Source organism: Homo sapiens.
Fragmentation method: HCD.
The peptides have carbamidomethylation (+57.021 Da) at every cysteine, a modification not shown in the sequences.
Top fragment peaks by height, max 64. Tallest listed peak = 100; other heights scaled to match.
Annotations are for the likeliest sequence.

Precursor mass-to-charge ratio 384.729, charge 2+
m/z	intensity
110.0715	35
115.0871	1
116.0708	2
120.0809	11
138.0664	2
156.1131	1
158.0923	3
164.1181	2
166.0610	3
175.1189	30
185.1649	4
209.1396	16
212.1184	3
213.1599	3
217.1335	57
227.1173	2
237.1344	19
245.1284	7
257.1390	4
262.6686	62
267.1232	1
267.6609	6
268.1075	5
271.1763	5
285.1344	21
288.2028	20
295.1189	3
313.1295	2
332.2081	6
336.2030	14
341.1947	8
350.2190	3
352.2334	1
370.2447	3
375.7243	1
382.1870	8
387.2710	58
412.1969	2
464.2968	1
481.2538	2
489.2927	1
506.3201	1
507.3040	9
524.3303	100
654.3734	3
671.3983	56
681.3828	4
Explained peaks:
y1	175.1189
y2	288.2028
y3	387.2710
y4	524.3303
y4(2+)	262.6686
y5	671.3983
y5(2+)	336.2030
b2	245.1284
b3	382.1870
b4	481.2538
y1-NH3	158.0923
y2-NH3	271.1763
y3-NH3	370.2447
y4-H2O	506.3201
y4-NH3	507.3040
y5-NH3	654.3734
b2-H2O	227.1173
a2	217.1335
p-H2O(2+)	375.7243
int. VI-CO	185.1649
int. HV-CO	209.1396
int. VI	213.1599
int. HV	237.1344
int. FH-CO	257.1390
int. FH	285.1344
int. HVI	350.2190
immonium H	110.0715
immonium F	120.0809
Suggested sequence: PFHVIR - 0.50; PFHVLR - 0.50
Observed mass: 767.443 Da